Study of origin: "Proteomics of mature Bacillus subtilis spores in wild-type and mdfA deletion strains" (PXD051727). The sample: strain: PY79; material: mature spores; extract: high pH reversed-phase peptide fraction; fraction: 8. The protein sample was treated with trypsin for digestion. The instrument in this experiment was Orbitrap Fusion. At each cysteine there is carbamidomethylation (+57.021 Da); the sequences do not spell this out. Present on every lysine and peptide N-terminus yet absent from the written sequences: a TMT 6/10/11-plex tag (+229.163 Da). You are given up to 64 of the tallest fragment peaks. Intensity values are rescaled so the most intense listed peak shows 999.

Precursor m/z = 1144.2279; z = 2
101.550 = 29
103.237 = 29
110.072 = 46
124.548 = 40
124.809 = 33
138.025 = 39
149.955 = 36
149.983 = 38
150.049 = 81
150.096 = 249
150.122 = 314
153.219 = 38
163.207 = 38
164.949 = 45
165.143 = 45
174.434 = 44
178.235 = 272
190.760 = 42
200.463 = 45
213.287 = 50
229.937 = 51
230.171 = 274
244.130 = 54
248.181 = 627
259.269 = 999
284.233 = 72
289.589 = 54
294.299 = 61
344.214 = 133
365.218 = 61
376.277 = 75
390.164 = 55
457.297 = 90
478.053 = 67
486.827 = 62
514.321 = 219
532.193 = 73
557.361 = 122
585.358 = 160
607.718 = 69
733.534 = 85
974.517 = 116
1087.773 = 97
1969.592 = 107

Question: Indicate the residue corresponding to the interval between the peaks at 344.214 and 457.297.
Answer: The gap is 113.083, which matches leucine or isoleucine (L/I), residue mass 113.084.

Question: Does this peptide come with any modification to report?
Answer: No, none.

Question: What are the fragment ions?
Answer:
ion	m/z
y1 +K	376.277
y2 +K	733.534
b1 +N	344.214
b2 +L	457.297
b3 +G	514.321
b4 +A	585.358
b7 +PYE	974.517
a4	557.361
whole tag	230.171

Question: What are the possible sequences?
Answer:
* NLGAPYELLLQIKK: 0.90

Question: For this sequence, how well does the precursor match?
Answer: Expected m/z 1144.2215; deviation +5.6 ppm.

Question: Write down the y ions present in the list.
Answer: y1 and y2.

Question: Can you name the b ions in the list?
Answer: b1, b2, b3, b4 and b7.